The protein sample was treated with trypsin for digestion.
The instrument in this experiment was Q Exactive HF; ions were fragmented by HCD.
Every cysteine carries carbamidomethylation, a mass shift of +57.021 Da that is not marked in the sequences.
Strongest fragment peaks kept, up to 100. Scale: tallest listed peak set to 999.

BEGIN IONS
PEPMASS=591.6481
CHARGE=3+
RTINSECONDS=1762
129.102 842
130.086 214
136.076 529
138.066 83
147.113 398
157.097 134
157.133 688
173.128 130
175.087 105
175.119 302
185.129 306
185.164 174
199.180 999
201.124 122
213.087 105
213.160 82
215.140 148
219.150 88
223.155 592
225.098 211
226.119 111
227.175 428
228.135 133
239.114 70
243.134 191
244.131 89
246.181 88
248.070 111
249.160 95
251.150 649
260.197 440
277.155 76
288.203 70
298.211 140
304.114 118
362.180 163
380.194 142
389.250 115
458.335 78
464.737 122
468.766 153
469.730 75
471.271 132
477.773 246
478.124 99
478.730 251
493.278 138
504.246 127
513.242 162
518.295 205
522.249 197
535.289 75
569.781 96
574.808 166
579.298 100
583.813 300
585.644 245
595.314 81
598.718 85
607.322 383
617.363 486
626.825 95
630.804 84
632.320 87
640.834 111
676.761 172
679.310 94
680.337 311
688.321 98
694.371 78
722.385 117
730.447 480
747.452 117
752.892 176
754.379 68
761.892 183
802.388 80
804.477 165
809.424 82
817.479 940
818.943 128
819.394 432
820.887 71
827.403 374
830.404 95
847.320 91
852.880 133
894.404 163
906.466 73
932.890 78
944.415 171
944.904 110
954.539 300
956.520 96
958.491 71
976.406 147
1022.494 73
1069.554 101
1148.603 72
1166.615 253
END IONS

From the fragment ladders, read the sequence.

Since the precursor at m/z 591.6481 has charge 3+, its neutral mass is 1771.922 Da.

The y-ion series, read from the C-terminus, with a start of 19.018 (water plus a proton):
y1 175.119: +156.101 = R
y2 288.203: +113.084 = L/I
y3 389.250: +101.047 = T
y4 518.295: +129.045 = E
y5 617.363: +99.068 = V
y6 730.447: +113.084 = L/I
y7 817.479: +87.032 = S
y8 954.539: +137.060 = H
y10 1166.615: +212.076 = tentatively D + P, order unknown
Intact peptide (MH+) less the final y ion: 606.31 = residues left unassigned

Start at 1.007 (a proton) and follow the b series from the N-terminus:
b2 251.150: +250.143 = tentatively H + L/I, order unknown
b3 380.194: +129.044 = E
b4 493.278: +113.084 = L/I
b5 607.322: +114.044 = N
b7 819.394: +212.072 = tentatively D + P, order unknown

Result: [gap 250.143]ELN[gap 212.072]HSLVETLR, incomplete where a mass is shown. I and L are not distinguished.

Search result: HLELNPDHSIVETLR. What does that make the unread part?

HL accounts for the 250.143 gap (calc. 250.143).
PD accounts for the 212.072 gap (calc. 212.080).
Peptide mass: 1771.922 Da (calculated).

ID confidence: confident
Assigned peaks: internal-SI-CO (173.13), y(1) (175.12), internal-IV-CO (185.16), internal-SI (201.12), internal-PD (213.09), internal-IV (213.16), internal-TL (215.14), a(2) (223.16), internal-HS (225.10), internal-LN (228.14), internal-LE (243.13), b(2) (251.15), y(2) (288.20), b(3)-H2O (362.18), b(3) (380.19), y(3) (389.25), y(8)-H2O++ (468.77), b(8)-H2O++ (469.73), y(8)++ (477.77), b(8)++ (478.73), b(4) (493.28), b(9)-H2O++ (513.24), y(4) (518.30), b(9)++ (522.25), y(9)++ (535.29), b(10)-H2O++ (569.78), y(10)-H2O++ (574.81), y(10)++ (583.81), parent-H2O+++ (585.64), b(5) (607.32), y(5) (617.36), y(11)-NH3++ (632.32), y(11)++ (640.83), y(6) (730.45), y(13)-H2O++ (752.89), y(13)++ (761.89), y(7) (817.48), b(7) (819.39), y(8) (954.54), y(10)-H2O (1148.60), y(10) (1166.62)